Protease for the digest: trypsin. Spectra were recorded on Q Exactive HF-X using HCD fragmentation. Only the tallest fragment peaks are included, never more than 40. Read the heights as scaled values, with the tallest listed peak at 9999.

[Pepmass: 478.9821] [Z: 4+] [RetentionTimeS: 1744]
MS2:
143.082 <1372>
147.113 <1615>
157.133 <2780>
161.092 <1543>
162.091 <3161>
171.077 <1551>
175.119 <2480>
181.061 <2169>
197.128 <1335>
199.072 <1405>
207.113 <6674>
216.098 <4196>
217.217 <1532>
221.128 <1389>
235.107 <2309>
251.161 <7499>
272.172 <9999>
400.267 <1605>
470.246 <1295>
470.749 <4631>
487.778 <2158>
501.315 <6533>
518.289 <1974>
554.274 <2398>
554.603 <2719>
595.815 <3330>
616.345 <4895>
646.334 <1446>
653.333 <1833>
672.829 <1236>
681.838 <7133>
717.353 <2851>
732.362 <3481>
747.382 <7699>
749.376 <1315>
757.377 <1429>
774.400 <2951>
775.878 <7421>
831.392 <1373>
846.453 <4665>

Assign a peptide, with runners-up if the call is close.
FSQSTGDTDKVMDTKPR - 0.99

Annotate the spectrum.
y1+ = 175.12; y2+ = 272.17; y3+ = 400.27; y4+ = 501.32; y4++ = 251.16; y5+ = 616.35; y6+ = 747.38; y7+ = 846.45; y8++ = 487.78; y10++ = 595.82; y11++ = 653.33; y12++ = 681.84; y13++ = 732.36; y14++ = 775.88; b2+ = 235.11; y12-H2O++ = 672.83; y15-NH3++ = 831.39; a2+ = 207.11; int(SQ) = 216.10